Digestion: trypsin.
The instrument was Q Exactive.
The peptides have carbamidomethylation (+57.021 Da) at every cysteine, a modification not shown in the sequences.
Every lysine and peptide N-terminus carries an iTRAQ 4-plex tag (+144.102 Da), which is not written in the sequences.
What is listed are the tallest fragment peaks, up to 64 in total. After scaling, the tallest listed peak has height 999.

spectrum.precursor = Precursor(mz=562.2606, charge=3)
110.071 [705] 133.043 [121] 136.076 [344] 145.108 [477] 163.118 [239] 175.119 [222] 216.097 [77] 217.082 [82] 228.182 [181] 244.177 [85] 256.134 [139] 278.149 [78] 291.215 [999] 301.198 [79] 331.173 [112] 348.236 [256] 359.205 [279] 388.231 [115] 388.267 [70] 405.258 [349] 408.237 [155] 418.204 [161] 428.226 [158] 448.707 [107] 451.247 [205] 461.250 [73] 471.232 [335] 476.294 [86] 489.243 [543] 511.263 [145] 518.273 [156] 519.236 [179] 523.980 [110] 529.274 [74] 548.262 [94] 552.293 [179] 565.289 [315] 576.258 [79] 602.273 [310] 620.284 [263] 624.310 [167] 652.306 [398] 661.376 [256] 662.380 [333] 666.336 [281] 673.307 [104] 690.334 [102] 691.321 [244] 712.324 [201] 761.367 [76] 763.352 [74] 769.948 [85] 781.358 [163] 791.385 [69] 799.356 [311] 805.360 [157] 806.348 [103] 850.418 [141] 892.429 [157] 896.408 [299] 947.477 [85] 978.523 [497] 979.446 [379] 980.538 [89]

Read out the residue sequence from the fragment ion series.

The precursor's neutral mass is 1683.760 Da, given m/z 562.2606 and charge 3+.

y series, read from the C-terminus, beginning at water plus a proton (19.018):
y1 291.215: +272.197 = K(+144.10)
y2 451.247: +160.032 = C(+57.02)
y3 552.293: +101.046 = T
y4 712.324: +160.031 = C(+57.02)
y5 799.356: +87.032 = S
y6 896.408: +97.052 = P
Final y -> MH+: 788.36 = a gap (residues unknown)

Here is the b series, read from the N-terminus and starting from a proton (1.007):
b? 331.173: +330.166 = a gap that may be W, or A + D, or E + G, after taking off the terminal +144.10 (this step gives no order)
b? 418.204: +87.031 = S
b? 489.243: +71.039 = A
b? 652.306: +163.063 = Y

Given the precursor mass, the b ion at 652.306 and the y ion at 896.408 break bonds that are 137.06 apart: H

Together the steps give [330.166 Da]SAYHPSCTCK, with each open stretch written as its mass.

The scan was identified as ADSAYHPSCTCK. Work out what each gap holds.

Gap 330.166 -> (+144.10)-AD (330.166)
The peptide's calculated mass is 1683.759 Da.

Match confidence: 99%
Explained peaks:
291.215: y1
110.071: imm. H
489.243: b4
145.108: intact tag
652.306: b5
136.076: imm. Y
471.232: b4-H2O
799.356: y5
896.408: y6
451.247: y2
712.324: y4
552.293: y3
624.310: a5
418.204: b3
133.043: imm. C(cam)
331.173: b2
448.707: y6²⁺
461.250: a4